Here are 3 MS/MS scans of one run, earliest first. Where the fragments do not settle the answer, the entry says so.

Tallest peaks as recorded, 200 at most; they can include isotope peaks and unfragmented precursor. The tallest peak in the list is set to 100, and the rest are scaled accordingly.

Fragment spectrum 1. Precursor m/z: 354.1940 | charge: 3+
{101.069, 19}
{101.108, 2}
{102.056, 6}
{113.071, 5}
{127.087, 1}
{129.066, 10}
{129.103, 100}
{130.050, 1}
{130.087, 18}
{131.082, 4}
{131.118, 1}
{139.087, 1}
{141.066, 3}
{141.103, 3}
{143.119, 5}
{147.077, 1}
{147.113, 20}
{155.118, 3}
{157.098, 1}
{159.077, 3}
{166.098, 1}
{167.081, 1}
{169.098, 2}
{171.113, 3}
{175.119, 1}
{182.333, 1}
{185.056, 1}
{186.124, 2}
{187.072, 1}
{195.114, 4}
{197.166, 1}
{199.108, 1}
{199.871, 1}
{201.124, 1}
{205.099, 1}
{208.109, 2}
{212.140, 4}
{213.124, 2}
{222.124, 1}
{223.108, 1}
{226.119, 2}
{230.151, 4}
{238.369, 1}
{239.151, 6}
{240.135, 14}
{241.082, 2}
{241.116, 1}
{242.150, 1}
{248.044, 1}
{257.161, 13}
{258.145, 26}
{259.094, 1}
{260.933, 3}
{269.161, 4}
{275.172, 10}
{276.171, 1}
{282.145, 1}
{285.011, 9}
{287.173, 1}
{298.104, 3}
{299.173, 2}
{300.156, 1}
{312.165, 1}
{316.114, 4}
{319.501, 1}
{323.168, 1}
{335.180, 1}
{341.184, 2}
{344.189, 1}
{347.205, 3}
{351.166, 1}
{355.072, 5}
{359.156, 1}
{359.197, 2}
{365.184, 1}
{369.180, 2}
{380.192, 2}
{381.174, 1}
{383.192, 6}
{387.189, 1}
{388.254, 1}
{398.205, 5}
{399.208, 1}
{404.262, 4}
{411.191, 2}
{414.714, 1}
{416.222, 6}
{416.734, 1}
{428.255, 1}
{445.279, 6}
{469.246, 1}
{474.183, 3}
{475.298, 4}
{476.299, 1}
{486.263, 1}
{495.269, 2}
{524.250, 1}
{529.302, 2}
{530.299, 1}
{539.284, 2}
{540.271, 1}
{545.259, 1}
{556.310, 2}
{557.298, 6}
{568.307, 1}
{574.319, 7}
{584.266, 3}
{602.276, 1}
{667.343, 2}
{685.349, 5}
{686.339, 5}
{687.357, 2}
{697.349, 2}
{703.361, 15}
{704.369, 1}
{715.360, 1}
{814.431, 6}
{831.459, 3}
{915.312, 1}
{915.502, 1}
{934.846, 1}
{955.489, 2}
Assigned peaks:
- 147.113: y1+
- 275.172: y2+
- 388.254: y3+
- 445.279: y4+
- 574.319: y5+
- 703.361: y6+
- 831.459: y7+
- 495.269: y9++
- 129.103: y1-H2O+
- 130.087: y1-NH3+
- 257.161: y2-H2O+
- 258.145: y2-NH3+
- 428.255: y4-NH3+
- 556.310: y5-H2O+
- 557.298: y5-NH3+
- 685.349: y6-H2O+
- 686.339: y6-NH3+
- 814.431: y7-NH3+
- 486.263: y9-H2O++
- 341.184: b4-NH3+
- 469.246: b5-H2O+
- 269.161: internal-ASK-H2O
- 282.145: internal-EGI-H2O
- 287.173: internal-ASK
- 298.104: internal-EEG-H2O
- 299.173: internal-GIQ
- 300.156: internal-EGI
- 316.114: internal-EEG
- 369.180: internal-KEE-H2O
- 387.189: internal-KEE
- 101.108: imm(K)
- 102.056: imm(E)
- 704.369: y6+ 13C
Best hit: AASKEEGIQK (prob. 98%)

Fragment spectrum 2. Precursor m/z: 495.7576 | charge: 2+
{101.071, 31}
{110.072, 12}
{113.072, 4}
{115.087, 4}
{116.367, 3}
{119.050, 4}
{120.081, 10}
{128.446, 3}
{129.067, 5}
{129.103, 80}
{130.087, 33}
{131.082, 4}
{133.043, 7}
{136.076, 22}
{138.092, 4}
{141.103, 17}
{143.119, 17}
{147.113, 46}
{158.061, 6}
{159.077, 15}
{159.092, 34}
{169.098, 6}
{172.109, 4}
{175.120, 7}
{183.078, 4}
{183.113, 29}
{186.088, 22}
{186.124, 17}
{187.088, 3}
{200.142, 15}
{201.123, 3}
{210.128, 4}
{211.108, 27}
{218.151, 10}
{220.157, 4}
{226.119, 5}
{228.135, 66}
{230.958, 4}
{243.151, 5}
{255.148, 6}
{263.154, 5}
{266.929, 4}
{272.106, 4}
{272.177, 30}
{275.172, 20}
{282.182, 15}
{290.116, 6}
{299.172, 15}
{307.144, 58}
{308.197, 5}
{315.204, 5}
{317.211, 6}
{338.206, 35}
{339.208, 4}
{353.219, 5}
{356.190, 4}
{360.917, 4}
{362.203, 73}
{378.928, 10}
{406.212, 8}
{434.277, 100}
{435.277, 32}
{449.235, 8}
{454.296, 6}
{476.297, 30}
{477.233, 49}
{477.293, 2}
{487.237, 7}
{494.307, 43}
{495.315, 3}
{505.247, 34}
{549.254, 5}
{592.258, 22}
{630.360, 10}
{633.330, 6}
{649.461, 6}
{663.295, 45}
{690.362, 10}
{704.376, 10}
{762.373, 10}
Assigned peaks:
- 147.113: y1+
- 307.144: y2+
- 406.212: y3+
- 704.376: y6+
- 159.077: b2+
- 129.103: y1-H2O+
- 130.087: y1-NH3+
- 290.116: y2-NH3+
- 131.082: a2+
- 487.237: precursor-NH3++
- 101.071: imm(Q)
- 133.043: imm(C(cam))
Best hit: TGQANLVC[Carbamidomethyl]K (prob. 85%)

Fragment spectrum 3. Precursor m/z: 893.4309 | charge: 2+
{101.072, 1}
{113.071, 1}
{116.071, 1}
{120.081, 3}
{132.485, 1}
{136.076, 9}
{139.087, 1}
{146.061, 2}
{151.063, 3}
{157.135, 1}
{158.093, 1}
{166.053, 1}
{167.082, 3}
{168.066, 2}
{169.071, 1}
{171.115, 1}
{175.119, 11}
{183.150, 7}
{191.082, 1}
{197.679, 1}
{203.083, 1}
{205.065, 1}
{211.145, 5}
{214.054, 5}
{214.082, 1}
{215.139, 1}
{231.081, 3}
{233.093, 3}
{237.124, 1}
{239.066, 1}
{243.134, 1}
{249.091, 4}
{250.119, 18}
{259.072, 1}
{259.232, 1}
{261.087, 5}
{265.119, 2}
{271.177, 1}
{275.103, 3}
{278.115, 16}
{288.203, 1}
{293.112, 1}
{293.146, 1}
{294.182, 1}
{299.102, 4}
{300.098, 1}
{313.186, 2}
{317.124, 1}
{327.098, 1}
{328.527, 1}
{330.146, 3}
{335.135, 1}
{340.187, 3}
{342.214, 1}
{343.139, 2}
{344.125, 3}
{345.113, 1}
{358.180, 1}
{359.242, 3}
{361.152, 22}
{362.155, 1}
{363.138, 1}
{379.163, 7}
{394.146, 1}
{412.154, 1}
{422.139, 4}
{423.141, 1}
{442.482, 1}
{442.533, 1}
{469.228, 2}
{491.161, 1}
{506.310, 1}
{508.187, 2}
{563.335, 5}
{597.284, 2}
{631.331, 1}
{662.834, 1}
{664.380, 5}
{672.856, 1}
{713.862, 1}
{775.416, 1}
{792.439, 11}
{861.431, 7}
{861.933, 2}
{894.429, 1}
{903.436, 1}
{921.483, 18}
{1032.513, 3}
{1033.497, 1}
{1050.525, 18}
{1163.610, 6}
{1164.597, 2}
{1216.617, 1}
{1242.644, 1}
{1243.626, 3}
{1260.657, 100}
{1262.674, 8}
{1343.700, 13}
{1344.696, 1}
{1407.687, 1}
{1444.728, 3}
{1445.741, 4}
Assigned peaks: nothing assigned
Best hit: unassigned

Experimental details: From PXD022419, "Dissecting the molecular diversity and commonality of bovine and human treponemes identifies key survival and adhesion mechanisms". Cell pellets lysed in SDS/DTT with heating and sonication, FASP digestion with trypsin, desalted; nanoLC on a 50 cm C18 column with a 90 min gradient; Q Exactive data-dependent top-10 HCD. Recorded for this sample: organism: Treponema sp. T19; material: cell pellet. The sample was digested using trypsin. Acquired on Q Exactive.